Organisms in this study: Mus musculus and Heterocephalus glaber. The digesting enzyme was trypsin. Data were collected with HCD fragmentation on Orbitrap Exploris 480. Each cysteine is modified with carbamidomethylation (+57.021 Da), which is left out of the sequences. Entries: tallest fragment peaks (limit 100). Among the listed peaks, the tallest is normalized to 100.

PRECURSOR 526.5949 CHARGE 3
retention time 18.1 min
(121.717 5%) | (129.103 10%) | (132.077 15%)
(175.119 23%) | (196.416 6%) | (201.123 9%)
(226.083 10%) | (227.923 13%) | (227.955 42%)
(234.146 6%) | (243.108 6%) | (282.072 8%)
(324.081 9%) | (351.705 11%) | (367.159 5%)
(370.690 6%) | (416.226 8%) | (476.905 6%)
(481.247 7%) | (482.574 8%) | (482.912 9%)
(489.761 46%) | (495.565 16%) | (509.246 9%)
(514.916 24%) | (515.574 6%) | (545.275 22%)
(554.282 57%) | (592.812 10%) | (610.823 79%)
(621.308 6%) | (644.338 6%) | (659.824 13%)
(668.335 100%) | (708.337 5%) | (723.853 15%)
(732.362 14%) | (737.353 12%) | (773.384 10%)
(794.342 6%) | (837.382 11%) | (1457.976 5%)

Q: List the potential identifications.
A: {"NQDLEFERNKER": "secure"}

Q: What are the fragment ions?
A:
- 668.335: y(10) 2+
- 610.823: y(9) 2+
- 554.282: y(8) 2+
- 489.761: y(7) 2+
- 175.119: y(1)
- 545.275: y(8)-H2O 2+
- 723.853: y(11)-NH3 2+
- 732.362: y(11) 2+
- 659.824: y(10)-NH3 2+
- 351.705: y(5) 2+
- 226.083: b(2)-NH3
- 416.226: y(6) 2+
- 481.247: y(7)-NH3 2+
- 243.108: b(2)

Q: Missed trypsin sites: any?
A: The count is 2, after R8 and K10.

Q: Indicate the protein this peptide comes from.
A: Cytoplasmic aconitate hydratase (Aco1, P28271, Mus musculus), residues 142 to 153 (not unique: other genes encoding it, 1).